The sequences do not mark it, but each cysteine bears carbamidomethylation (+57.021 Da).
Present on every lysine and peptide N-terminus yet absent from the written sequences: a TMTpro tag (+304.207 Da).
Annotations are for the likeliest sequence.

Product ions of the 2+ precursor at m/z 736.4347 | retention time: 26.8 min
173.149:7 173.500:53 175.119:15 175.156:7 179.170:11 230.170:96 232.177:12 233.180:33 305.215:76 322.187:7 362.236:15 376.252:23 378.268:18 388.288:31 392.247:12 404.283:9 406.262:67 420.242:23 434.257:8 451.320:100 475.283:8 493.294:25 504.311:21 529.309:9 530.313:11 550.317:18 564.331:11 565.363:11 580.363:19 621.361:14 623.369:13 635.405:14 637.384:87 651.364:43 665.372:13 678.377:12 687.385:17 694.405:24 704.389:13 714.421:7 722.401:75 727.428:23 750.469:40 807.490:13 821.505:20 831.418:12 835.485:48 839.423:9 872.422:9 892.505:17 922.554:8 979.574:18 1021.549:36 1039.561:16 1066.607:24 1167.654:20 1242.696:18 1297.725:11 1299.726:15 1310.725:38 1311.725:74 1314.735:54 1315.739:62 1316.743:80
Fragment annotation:
305.215 → whole tag
378.268 → a1
406.262 → b1
451.320 → y1
475.283 → b2-H2O
493.294 → b2
550.317 → b3
580.363 → y2
623.369 → a4
637.384 → y3
651.364 → b4
694.405 → a5
704.389 → b5-H2O
722.401 → b5
727.428 → prec-H2O++
750.469 → y4
807.490 → a6
821.505 → y5
835.485 → b6
892.505 → b7
922.554 → y6
979.574 → y7
1021.549 → b8
1066.607 → y8
Possible peptides:
1. TSGTALGEK 99%
Modified residues: only the fixed ones; Elemental formula: C51[13C]14H112N12[15N]4O21; Monoisotopic mass: 1470.8539 Da; Mass error: +0.6 ppm; Bonds covered: 8 of 8; Source protein: Elongin-A (Eloa, Q63187); Location: 422-430; Organism: Rattus norvegicus; Precursor neutral mass: 1470.855 Da; Order not shown by the fragments: none

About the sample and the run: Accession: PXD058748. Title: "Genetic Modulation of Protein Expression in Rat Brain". Sampled organism(s): Rattus norvegicus. Sample details: material: whole brain. The protease here was trypsin. Instrument: Orbitrap Fusion, HCD.